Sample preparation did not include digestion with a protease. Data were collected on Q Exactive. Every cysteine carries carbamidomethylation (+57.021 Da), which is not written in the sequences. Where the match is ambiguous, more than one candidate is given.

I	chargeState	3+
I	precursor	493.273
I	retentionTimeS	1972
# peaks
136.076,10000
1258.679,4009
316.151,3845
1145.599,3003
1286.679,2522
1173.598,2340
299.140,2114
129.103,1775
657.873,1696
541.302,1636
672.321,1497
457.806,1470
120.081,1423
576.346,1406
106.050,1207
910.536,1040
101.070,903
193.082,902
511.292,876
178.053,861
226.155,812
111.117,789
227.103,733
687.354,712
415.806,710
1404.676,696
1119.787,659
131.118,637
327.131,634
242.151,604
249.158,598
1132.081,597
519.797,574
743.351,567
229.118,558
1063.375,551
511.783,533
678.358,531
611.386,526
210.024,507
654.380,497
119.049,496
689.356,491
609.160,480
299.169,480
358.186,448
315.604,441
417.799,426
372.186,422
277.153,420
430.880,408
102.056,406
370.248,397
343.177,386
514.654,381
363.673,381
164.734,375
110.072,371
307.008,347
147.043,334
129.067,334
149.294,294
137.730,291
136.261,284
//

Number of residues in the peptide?
The peptide has 13 residues.

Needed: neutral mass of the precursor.
Multiplying (m/z − 1.00728) by 3 gives a neutral mass of 1476.797 Da.

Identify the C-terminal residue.
The residue is alanine (A).

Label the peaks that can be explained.
101.070 imm Q, 102.056 imm E, 136.076 imm Y, 299.140 a2, 299.169 internal LQG, 316.151 y3, 327.131 b2, 511.292 y10-NH3²⁺, 519.797 y10²⁺, 541.302 y5, 576.346 y11²⁺, 654.380 y6, 657.873 y12²⁺, 910.536 y9

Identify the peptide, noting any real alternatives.
YYLQGAKIPKPEA, probability 99%

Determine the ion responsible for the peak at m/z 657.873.
m/z 657.873: y12²⁺, the last 12 residues (YLQGAKIPKPEA), charge 2+.